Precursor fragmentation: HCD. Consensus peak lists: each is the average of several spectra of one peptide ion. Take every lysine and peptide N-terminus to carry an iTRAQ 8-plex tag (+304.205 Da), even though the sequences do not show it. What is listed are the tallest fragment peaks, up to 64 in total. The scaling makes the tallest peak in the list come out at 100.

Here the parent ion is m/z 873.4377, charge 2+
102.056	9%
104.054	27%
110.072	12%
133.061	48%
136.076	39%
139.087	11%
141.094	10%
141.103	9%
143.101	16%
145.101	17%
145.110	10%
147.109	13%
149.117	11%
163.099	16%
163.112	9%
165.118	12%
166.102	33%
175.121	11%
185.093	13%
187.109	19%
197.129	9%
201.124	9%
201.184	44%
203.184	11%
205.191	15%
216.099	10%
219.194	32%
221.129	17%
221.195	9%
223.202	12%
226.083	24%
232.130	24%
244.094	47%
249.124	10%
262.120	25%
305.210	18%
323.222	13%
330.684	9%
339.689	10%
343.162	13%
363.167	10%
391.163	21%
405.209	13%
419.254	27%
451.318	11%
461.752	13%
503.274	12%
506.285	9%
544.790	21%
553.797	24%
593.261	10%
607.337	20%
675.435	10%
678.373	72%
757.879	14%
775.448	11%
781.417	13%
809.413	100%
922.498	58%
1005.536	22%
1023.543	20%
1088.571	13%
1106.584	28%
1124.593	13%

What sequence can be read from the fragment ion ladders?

The precursor ion at m/z 873.4377 carries charge 2+, so its neutral mass is 1744.861 Da.

b series (read from the N-terminus; start 1.007, a proton):
b1 419.254: +418.247 = N with the terminal +304.21
b2 506.285: +87.031 = S
b3 607.337: +101.052 = T
b4 678.373: +71.036 = A
b5 809.413: +131.040 = M
b6 922.498: +113.085 = L/I
b7 1023.543: +101.045 = T
b8 1124.593: +101.050 = T
What remains between the final b ion and the whole peptide (MH+, less water)? 603.26 = an unassigned stretch

So far the sequence reads NSTAMLTT[gap 603.26], with masses in place of the unread parts. L stands for leucine or isoleucine, which have the same mass.

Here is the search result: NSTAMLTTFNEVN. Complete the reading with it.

FNEVN accounts for the 603.26 gap (calc. 603.265).
The peptide's calculated mass is 1744.861 Da.

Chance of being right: 99%
Ion assignments:
102.056  immonium E
104.054  immonium M
133.061  y1
232.130  y2
305.210  cleaved tag
343.162  y3-H2O
363.167  int. TFN
391.163  int. FNE
419.254  b1
506.285  b2
607.337  b3
678.373  b4
781.417  a5
809.413  b5
922.498  b6
1005.536  b7-H2O
1023.543  b7
1106.584  b8-H2O
1124.593  b8